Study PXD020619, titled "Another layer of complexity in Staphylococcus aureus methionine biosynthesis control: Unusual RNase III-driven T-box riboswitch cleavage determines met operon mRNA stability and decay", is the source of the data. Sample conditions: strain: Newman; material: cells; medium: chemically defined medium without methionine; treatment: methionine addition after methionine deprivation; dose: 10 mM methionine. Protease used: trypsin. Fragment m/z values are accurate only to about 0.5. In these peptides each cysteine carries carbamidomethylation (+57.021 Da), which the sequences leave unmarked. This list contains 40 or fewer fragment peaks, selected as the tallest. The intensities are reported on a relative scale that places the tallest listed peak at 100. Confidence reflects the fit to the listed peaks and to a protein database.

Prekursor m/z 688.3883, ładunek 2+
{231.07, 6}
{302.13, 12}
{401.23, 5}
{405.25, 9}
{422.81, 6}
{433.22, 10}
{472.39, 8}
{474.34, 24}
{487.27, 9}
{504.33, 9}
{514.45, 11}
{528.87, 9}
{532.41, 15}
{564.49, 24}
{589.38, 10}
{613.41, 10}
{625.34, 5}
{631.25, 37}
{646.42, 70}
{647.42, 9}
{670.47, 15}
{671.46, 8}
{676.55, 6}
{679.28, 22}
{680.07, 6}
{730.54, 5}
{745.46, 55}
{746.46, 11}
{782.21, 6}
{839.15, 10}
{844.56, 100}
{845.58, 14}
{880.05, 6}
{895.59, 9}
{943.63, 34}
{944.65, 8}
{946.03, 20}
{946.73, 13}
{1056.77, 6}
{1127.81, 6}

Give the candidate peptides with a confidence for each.
FTALVVVGDKNGR
Reliability: 99%

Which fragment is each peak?
844.56 y(8) | 646.42 y(6) | 745.46 y(7) | 943.63 y(9) | 474.34 y(4) | 564.49 y(11)^2 | 679.28 precursor-H2O^2 | 532.41 b(5) | 845.58 y(8) isotope | 302.13 b(3)-H2O | 746.46 y(7) isotope | 514.45 b(5)-H2O | 589.38 y(5) | 433.22 b(4) | 613.41 b(6)-H2O | 504.33 a(5) | 405.25 a(4) | 528.87 y(10)^2 | 647.42 y(6) isotope | 472.39 y(9)^2 | 944.65 y(9) isotope | 422.81 y(8)^2 | 1056.77 y(10) | 231.07 b(2)-H2O | 730.54 b(7)

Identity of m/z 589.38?
m/z 589.38 is assigned as y(5), that is, the last 5 residues (DKNGR), charge 1+.